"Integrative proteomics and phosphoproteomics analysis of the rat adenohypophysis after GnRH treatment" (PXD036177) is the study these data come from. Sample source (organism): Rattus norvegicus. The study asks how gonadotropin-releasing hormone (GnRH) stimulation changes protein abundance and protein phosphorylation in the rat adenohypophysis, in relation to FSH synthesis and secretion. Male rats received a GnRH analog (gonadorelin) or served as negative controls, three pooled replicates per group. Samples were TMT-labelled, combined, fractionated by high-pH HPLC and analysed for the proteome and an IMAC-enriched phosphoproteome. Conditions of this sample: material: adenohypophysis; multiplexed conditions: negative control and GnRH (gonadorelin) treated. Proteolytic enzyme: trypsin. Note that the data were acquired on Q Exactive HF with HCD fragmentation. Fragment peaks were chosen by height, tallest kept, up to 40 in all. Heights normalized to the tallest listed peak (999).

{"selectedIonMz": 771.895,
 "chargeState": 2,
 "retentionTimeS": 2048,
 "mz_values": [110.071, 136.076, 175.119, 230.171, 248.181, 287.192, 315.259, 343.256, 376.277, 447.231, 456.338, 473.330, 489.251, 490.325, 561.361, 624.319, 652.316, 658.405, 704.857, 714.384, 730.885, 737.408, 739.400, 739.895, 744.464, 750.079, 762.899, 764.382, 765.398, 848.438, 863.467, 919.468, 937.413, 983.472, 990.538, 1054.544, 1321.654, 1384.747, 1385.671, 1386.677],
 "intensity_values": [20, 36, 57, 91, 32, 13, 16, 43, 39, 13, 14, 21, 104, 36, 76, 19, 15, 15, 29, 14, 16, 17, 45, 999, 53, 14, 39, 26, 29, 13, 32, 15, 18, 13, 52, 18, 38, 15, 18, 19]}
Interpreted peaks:
- y1 +R, 175.119
- y4 +GSQ, 447.231
- y9, 1054.544
- b1 +(tmt)-G, 287.192
- b3 +SD, 489.251
- b4 +Y, 652.316
- b5 +L, 765.398
- b7 +M(ox)A, 983.472
- y9-64, 990.538
- b6-64, 848.438
- b7-64, 919.468
- a4, 624.319
- a5, 737.408
- precursor-64^2+, 739.895
- immonium Y, 136.076
- tag ion, 230.171
Peptide call: (tmt)-GSDYLM(ox)ALGSQR, 0.99
Backbone bonds with an ion: 7 of 11 | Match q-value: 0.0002 | Observed mass: 1541.775 Da